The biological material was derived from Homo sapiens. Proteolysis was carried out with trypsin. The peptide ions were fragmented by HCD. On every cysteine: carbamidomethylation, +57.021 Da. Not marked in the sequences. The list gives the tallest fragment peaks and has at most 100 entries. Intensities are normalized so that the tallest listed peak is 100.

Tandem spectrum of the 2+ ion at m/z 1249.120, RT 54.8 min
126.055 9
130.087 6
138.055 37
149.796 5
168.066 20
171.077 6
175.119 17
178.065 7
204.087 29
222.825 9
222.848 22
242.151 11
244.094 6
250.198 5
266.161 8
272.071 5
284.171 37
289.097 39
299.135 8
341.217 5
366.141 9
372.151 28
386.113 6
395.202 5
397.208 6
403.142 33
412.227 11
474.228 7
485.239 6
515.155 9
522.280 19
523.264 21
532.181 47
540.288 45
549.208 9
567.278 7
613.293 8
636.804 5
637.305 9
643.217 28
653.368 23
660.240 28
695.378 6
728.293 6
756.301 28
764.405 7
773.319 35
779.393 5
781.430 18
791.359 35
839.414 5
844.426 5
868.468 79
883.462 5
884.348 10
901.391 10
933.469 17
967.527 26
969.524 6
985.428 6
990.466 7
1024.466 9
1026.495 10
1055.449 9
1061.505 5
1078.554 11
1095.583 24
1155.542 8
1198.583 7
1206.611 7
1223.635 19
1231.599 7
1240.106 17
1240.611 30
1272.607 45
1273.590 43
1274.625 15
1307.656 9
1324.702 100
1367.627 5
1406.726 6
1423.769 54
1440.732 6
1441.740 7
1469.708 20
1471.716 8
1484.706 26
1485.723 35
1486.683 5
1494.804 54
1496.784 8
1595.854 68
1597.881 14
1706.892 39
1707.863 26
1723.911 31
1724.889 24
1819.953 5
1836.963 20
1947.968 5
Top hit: CQNEQLQTAVTQQVSQIQQHK at M+1 (very likely)
Modified residues: only the fixed ones
Chemical formula: C102H170N34O37S
Calculated mass: 2495.2187 Da
Matched intensity: 64%
Protein: General vesicular transport factor p115 (USO1, O60763)
Position in protein: 678-698
Organism: Homo sapiens
Measured neutral mass: 2496.225 Da (M+1 peak)
Assigned peaks: 130.087 y(1)-NH3, 242.151 internal QL, 244.094 internal NE, 266.161 y(2)-H2O, 272.071 b(2)-NH3, 284.171 y(2), 289.097 b(2), 372.151 internal QNE, 386.113 b(3)-NH3, 395.202 y(3)-NH3, 403.142 b(3), 412.227 y(3), 515.155 b(4)-NH3, 522.280 y(4)-H2O, 523.264 y(4)-NH3, 532.181 b(4), 540.288 y(4), 643.217 b(5)-NH3, 653.368 y(5), 660.240 b(5), 756.301 b(6)-NH3, 764.405 y(6)-NH3, 773.319 b(6), 781.430 y(6), 868.468 y(7), 884.348 b(7)-NH3, 901.391 b(7), 967.527 y(8), 1055.449 b(9)-H2O, 1078.554 y(9)-NH3, 1095.583 y(9), 1206.611 y(10)-NH3, 1223.635 y(10), 1240.106 precursor-NH3²⁺, 1240.611 precursor-NH3²⁺ M+1, 1273.590 b(11), 1307.656 y(11)-NH3, 1324.702 y(11), 1406.726 y(12)-NH3, 1423.769 y(12), 1494.804 y(13), 1595.854 y(14), 1706.892 y(15)-NH3, 1723.911 y(15), 1819.953 y(16)-NH3, 1836.963 y(16)